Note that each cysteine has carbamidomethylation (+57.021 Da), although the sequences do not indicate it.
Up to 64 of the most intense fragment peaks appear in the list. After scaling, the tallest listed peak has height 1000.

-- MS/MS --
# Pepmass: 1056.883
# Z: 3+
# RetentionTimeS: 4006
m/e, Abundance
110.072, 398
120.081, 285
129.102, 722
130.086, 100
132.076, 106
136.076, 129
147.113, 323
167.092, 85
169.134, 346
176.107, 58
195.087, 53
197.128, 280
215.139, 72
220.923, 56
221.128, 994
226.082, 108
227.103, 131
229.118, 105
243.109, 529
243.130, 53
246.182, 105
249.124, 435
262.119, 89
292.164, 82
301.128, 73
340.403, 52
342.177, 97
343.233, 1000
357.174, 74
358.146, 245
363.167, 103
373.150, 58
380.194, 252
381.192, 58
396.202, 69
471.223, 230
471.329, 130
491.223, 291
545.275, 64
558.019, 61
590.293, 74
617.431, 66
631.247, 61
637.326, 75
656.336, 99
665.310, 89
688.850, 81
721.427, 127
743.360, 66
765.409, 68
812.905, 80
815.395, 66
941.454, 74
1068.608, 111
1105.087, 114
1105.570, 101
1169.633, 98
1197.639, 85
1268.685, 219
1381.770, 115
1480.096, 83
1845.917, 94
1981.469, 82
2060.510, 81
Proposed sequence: TFNQVEIKPEMIGHYLAEFSISYKPVK
ID confidence: high, 99%
Alternatives: -
Formula: C148H226N34O41S
Calculated mass: 3167.6365 Da
Share of listed intensity explained: 78%
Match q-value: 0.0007
Measured neutral mass: 3167.627 Da
Residues the ladder does not order: T1-F2, E6-H14, F19-I21, S22-Y23
Interpreted peaks: 147.113 -> y1, 246.182 -> y2, 343.233 -> y3, 471.329 -> y4, 721.427 -> y6, 1068.608 -> y9, 1197.639 -> y10, 1268.685 -> y11, 1381.770 -> y12, 249.124 -> b2, 363.167 -> b3, 491.223 -> b4, 590.293 -> b5, 812.905 -> b14++, 129.102 -> y1-H2O, 130.086 -> y1-NH3, 815.395 -> b7-NH3, 221.128 -> a2, 167.092 -> internal GH-CO, 169.134 -> internal PV-CO, 195.087 -> internal GH, 197.128 -> internal PV, 227.103 -> internal PE, 229.118 -> internal VE, 243.109 -> internal NQ, 262.119 -> internal FN, 292.164 -> internal YK, 301.128 -> internal HY, 342.177 -> internal NQV, 357.174 -> internal QVE, 358.146 -> internal PEM, 471.223 -> internal NQVE, 665.310 -> internal PEMIGH, 110.072 -> Imm-H, 120.081 -> Imm-F, 136.076 -> Imm-Y

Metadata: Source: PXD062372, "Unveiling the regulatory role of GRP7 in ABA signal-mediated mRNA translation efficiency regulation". Material from Arabidopsis thaliana was analysed. The study examines how abscisic acid signalling regulates mRNA translation efficiency in Arabidopsis through the RNA-binding proteins GRP7 and GRP8. In this proteomics part, FLAG-tagged ribosomal protein eL18 was immunoprecipitated from transgenic seedlings to identify ribosome-associated proteins, with wild-type Col-0 seedlings as the negative control. Recorded for this sample: material: seedlings, 3 days old; strain: Col-0; genotype: pACTIN2::FLAG-eL18y transgenic; extract: anti-FLAG immunoprecipitate; method: in-gel digest, nanoLC-MS/MS Q Exactive. The proteins had been digested by trypsin. Ions fragmented via HCD.